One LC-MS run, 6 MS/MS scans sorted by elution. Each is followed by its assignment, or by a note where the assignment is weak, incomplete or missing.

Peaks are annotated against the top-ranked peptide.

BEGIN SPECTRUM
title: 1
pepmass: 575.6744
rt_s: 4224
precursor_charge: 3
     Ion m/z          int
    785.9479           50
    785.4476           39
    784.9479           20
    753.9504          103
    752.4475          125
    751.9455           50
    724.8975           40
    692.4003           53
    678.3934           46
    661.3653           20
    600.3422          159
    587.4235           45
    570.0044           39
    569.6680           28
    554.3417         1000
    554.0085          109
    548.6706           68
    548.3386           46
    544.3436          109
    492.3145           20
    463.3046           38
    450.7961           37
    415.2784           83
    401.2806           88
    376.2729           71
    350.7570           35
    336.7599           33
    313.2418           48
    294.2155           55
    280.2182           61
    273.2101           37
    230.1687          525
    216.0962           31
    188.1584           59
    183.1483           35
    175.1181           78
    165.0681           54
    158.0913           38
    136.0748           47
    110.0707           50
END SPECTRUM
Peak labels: y1 +K[TMT6plex] = 376.2729 | y2 +S = 463.3046 | y4 +TN = 678.3934 | b1 +[TMT6plex]-K[TMT6plex] = 587.4235 | b1 2+ = 294.2155 | b2 2+ +L = 350.7570 | b3 2+ +E = 415.2784 | b4 2+ +A = 450.7961 | y4-NH3 = 661.3653 | precursor-CH4SO 3+ = 554.3417 | precursor-H2O 3+ = 569.6680 | cleaved tag = 230.1687 | precursor-H2O 3+ iso1 = 570.0044
Call: [TMT6plex]-K[TMT6plex]LEAM[Oxidation]TNSK[TMT6plex] (confidence 0.90)
Error: -5.6 ppm
Intensity explained: 55%

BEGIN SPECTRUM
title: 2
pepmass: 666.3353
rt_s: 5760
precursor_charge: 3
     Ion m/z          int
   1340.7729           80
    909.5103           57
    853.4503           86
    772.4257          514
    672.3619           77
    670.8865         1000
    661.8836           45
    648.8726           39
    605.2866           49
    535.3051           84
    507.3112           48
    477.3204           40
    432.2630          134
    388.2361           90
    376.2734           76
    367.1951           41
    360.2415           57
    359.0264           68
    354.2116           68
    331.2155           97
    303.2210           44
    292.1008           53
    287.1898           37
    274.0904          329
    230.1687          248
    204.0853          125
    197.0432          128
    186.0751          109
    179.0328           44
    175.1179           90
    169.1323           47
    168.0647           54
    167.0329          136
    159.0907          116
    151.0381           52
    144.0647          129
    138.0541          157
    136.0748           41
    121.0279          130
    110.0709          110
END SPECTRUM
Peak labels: y1 +K[TMT6plex] = 376.2734 | y2 +T = 477.3204 | b1 +[TMT6plex]-G = 287.1898 | b2 +T = 388.2361 | b3 +F = 535.3051 | b4 +H = 672.3619 | a2 = 360.2415 | a3 = 507.3112 | H immonium = 110.0709 | W immonium = 159.0907 | cleaved tag = 230.1687
Call: [TMT6plex]-GTFHWSGNEQM[Oxidation]TK[TMT6plex] (confidence 0.90)
Error: -1.9 ppm
Intensity explained: 20%

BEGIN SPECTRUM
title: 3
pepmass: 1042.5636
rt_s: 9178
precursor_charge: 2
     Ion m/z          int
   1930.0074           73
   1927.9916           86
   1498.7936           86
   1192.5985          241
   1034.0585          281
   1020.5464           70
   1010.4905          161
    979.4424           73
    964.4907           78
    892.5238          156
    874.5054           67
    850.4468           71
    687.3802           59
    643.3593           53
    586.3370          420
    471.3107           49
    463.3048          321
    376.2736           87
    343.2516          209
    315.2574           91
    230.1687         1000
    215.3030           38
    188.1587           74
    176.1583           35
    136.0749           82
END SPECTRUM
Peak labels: y1 +K[TMT6plex] = 376.2736 | y2 +S = 463.3048 | y6 = 892.5238 | y11 = 1498.7936 | b1 +[TMT6plex]-L = 343.2516 | b2 +Q = 471.3107 | b3 +D = 586.3370 | b4 +T = 687.3802 | b5 +Y = 850.4468 | b6 +N = 964.4907 | b8 +LD = 1192.5985 | a1 = 315.2574 | precursor-NH3 2+ = 1034.0585 | Y immonium = 136.0749 | cleaved tag = 230.1687
Call: [TMT6plex]-LQDTYNLDTNTISK[TMT6plex] (confidence 0.99)
Error: -3.7 ppm
Intensity explained: 82%

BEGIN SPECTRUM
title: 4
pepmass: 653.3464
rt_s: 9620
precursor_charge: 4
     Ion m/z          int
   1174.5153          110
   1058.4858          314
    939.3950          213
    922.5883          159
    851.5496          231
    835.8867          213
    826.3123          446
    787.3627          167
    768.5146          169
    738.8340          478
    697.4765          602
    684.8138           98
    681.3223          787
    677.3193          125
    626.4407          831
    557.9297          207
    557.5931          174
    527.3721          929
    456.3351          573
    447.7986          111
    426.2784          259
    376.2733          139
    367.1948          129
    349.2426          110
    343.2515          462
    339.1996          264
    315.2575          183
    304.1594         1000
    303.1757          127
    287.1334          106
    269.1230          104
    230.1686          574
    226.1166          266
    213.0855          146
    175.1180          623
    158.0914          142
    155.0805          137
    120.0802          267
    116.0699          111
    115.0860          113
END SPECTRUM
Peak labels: y1 +R = 175.1180 | y2 +E = 304.1594 | y11 2+ = 681.3223 | y12 2+ +D = 738.8340 | y13 2+ +P = 787.3627 | y14 2+ +P = 835.8867 | y14 3+ = 557.5931 | b1 +[TMT6plex]-L = 343.2515 | b2 +L = 456.3351 | b3 +A = 527.3721 | b4 +V = 626.4407 | b5 +A = 697.4765 | b6 +A = 768.5146 | y1-NH3 = 158.0914 | y2-NH3 = 287.1334 | b7-H2O = 851.5496 | b8-H2O = 922.5883 | a1 = 315.2575 | internal-PD = 213.0855 | internal-TAPP = 367.1948 | F immonium = 120.0802 | cleaved tag = 230.1686 | y14 3+ iso1 = 557.9297
Call: [TMT6plex]-LLAVAATAPPDAPNREEVFDER (confidence 0.99)
Error: -3.3 ppm
Intensity explained: 75%

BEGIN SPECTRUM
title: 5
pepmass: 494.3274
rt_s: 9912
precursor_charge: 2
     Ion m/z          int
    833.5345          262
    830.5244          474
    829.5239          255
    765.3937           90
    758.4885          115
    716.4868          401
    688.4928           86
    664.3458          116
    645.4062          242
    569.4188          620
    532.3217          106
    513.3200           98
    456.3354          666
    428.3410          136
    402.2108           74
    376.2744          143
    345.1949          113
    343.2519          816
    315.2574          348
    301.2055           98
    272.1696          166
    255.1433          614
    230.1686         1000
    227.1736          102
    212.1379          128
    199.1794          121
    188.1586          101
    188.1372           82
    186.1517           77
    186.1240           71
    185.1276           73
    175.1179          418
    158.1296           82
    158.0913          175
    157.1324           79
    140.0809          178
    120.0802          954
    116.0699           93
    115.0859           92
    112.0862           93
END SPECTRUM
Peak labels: y5 = 532.3217 | y6 +L = 645.4062 | b1 +[TMT6plex]-L = 343.2519 | b2 +L = 456.3354 | a1 = 315.2574 | a2 = 428.3410 | cleaved tag = 230.1686
Call: [TMT6plex]-LLGVLML (confidence 0.15) / [TMT6plex]-LLGVIMI (confidence 0.15) / other (confidence 0.70)

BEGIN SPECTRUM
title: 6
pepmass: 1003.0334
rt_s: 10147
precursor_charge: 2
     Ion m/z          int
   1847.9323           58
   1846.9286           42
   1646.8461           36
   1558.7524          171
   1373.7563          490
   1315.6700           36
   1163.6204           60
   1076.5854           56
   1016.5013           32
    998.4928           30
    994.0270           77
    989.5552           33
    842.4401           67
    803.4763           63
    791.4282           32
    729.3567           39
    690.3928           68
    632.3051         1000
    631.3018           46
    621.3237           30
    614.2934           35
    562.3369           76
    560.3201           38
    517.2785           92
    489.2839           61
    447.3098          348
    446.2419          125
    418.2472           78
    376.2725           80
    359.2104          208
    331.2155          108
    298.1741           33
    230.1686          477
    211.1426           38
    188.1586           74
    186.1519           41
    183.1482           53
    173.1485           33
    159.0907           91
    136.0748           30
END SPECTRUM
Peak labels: y1 +K[TMT6plex] = 376.2725 | y2 +A = 447.3098 | y3 +D = 562.3369 | y4 +Q = 690.3928 | y5 +L = 803.4763 | y6 +W = 989.5552 | y7 +S = 1076.5854 | y8 +S = 1163.6204 | y10 +PL = 1373.7563 | y13 +SAD = 1646.8461 | b1 +[TMT6plex]-E = 359.2104 | b2 +S = 446.2419 | b3 +A = 517.2785 | b4 +D = 632.3051 | b5 +P = 729.3567 | b6 +L = 842.4401 | b8 +SS = 1016.5013 | b10 +WL = 1315.6700 | b12 +QD = 1558.7524 | b4-H2O = 614.2934 | b8-H2O = 998.4928 | a1 = 331.2155 | a2 = 418.2472 | a3 = 489.2839 | precursor-H2O 2+ = 994.0270 | internal-PL-CO = 183.1482 | internal-PL = 211.1426 | internal-PLS = 298.1741 | W immonium = 159.0907 | cleaved tag = 230.1686
Call: [TMT6plex]-ESADPLSSWLQDAK[TMT6plex] (confidence 0.99)
Error: -2.4 ppm
Intensity explained: 91%

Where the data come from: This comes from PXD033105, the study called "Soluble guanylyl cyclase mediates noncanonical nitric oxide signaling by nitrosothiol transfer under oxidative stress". The study covers Mus musculus and Rattus norvegicus. Enzyme used for proteolysis: trypsin. Data were collected on Q Exactive HF.